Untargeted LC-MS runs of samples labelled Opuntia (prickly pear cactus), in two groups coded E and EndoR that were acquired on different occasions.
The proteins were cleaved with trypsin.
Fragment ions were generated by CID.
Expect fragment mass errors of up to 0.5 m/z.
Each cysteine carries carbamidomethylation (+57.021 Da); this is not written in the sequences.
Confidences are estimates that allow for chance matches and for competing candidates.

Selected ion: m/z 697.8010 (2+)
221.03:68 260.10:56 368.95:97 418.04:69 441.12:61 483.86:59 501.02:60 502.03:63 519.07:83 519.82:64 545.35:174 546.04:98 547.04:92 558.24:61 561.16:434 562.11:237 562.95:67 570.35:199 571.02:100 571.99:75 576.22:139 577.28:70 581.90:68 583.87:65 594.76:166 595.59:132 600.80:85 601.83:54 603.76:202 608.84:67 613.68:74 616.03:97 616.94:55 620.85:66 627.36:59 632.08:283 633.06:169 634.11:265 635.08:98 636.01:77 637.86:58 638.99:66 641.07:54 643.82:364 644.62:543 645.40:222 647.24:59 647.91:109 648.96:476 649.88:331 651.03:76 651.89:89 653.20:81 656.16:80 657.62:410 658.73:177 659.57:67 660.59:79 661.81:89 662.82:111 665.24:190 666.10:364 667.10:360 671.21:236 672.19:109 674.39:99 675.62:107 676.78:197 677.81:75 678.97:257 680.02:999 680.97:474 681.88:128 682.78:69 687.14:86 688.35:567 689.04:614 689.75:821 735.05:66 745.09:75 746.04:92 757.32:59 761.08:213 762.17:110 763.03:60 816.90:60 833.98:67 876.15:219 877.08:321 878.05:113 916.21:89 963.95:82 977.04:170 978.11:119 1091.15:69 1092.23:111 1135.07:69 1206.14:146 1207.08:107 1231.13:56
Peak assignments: y2 at 260.10 | y5 at 561.16 | y6 at 632.08 | y7 at 761.08 | y8 at 876.15 | y9 at 977.04 | y10 at 1091.15 | y10^2 at 546.04 | y11 at 1206.14 | y11^2 at 603.76 | y12^2 at 647.24 | b4 at 418.04 | b5 at 519.07 | b6 at 634.11 | b8 at 833.98 | b11 at 1135.07 | b5-H2O at 501.02 | b5-NH3 at 502.03 | b6-H2O at 616.03 | b7-H2O at 745.09 | b7-NH3 at 746.04 | b12-NH3 at 1231.13 | a7 at 735.05 | parent-H2O^2 at 689.04 | b6 M+1 at 635.08 | y7 M+1 at 762.17 | y9 M+1 at 978.11 | y11 M+1 at 1207.08
Ranked matches:
  TSDNTDEAGDEIK (0.99)
Modifications: none; Elemental formula: C54H87N15O28; Intensity explained: 25%; Bonds covered: 9 of 12; Neutral mass: 1393.587 Da